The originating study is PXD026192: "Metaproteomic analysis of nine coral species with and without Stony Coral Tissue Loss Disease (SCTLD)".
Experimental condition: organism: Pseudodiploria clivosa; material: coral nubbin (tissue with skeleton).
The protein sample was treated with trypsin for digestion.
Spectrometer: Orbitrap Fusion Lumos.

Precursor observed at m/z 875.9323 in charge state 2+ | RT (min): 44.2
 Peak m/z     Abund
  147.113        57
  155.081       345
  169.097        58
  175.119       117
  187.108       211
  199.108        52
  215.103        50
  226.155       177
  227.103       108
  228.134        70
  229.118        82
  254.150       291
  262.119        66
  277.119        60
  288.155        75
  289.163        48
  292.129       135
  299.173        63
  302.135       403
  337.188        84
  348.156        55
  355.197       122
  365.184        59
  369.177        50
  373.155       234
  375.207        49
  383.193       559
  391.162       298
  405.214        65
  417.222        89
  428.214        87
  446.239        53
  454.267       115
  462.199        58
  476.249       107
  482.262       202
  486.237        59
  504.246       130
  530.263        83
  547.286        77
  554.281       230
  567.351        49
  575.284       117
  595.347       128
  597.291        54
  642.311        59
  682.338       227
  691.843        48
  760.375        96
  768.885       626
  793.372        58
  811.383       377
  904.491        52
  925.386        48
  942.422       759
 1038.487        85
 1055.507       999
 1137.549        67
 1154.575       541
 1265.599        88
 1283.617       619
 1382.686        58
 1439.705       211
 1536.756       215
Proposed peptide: DVPGVEVLMEQHQNR
P(correct): 99%
Chemical formula: C73H119N23O25S; Calculated mass: 1749.8468 Da; Precursor mass error: +1.8 ppm; Explained intensity: 70%; Cleavages seen: 13 of 14
Annotation:
y1: 175.119
y2: 289.163
y3: 417.222
y4: 554.281
y5: 682.338
y6: 811.383
y7: 942.422
y8: 1055.507
y9: 1154.575
y10: 1283.617
y10++: 642.311
y11: 1382.686
y11++: 691.843
y12: 1439.705
y13: 1536.756
y13++: 768.885
b2: 215.103
b4: 369.177
b6: 597.291
y6-H2O: 793.372
y7-NH3: 925.386
y8-NH3: 1038.487
y9-NH3: 1137.549
y10-H2O: 1265.599
y13-NH3++: 760.375
a2: 187.108
internal PG: 155.081
internal VE: 229.118
internal VPG: 254.150
internal PGVE: 383.193
internal PGVEV: 482.262
internal PGVEVL: 595.347